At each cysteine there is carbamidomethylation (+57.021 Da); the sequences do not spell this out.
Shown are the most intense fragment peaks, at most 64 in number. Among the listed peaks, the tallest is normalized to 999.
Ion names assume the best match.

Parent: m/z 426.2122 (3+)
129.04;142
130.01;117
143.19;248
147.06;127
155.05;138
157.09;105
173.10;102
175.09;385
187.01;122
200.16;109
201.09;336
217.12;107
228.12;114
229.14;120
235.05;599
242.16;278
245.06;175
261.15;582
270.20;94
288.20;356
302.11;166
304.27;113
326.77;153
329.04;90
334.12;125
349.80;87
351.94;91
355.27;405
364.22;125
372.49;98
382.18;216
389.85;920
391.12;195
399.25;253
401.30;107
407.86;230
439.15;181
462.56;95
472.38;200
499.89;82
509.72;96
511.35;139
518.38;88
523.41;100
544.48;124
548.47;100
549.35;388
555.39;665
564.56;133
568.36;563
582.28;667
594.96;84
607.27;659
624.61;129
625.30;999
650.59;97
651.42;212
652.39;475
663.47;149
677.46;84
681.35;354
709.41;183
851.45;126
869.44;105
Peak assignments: y1 +K (147.06), y3 +GG (261.15), y5 +FF (555.39), y6 +P (652.39), y6^2 (326.77), y7 +G (709.41), y7^2 (355.27), b2 +HP (235.05), b3 +F (382.18), b4 +G (439.15), b5 +E (568.36), b6 +G (625.30), b8 +PF (869.44), b2-H2O (217.12), b3-H2O (364.22), b9-H2O^2 (499.89)
Putative peptide: HPFGEGPFFGGK
Reliability: 0.99
Molecular formula: C62H81N15O15 | Theoretical neutral mass: 1275.6037 Da | Precursor error: +8.7 ppm | Matched intensity: 37% | Bond coverage: 9 of 11 | Measured neutral mass: 1275.615 Da | Residues the ladder does not order: H1-P2

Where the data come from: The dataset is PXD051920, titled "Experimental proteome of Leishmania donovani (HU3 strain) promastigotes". The sample was sourced from Leishmania donovani. Sample details: strain: HU3; material: promastigote cells; time: mid-logarithmic growth phase; medium: RPMI with 10% fetal bovine serum and hemin. Digestion: trypsin. Instrument of acquisition: LTQ Orbitrap Velos. Fragments were measured at unit resolution, so match them within 0.5 m/z.